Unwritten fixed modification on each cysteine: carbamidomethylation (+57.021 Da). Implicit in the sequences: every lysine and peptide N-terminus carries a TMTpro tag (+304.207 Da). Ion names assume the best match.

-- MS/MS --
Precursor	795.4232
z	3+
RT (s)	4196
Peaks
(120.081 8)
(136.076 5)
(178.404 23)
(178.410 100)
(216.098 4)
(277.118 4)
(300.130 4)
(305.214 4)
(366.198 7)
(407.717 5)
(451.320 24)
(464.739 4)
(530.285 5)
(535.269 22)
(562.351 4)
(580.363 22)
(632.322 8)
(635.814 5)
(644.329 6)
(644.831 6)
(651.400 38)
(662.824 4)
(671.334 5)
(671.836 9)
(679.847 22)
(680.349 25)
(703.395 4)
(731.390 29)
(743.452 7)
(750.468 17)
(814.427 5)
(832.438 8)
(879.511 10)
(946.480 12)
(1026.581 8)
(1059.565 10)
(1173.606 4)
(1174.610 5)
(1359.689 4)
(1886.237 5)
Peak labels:
120.08,immonium F
216.10,internal TN
277.12,internal FE
300.13,internal NNA
305.21,intact tag
451.32,y1
535.27,b2
562.35,y2-H2O
580.36,y2
632.32,b3
651.40,y3
703.40,a4
731.39,b4
750.47,y4
814.43,b5-H2O
832.44,b5
879.51,y5
946.48,b6
1026.58,y6
1059.57,b7
1173.61,b8
1174.61,b8 M+1
Leading candidate: DDPVTNLNNAFEVAEK (secure)
Monoisotopic mass: 2383.2516 Da
Mass error: -1.6 ppm
Cleavages seen: 13 of 15
Taxon: Homo sapiens
Measured neutral mass: 2383.248 Da
Order not shown by the fragments: D1-D2, N9-A10

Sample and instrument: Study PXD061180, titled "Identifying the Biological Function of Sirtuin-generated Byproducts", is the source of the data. Taxon: Homo sapiens. Experimental condition: strain: HCT116; material: cell lysate; extract: soluble fraction after 48-58 °C heat gradient; multiplexed treatments: water control, O-acetyl-ADP-ribose, ADP-ribose, nicotinamide, NAD, AMP (1 mM each). Proteolysis: trypsin. The instrument in this experiment was Orbitrap Fusion Lumos; ions were fragmented by HCD.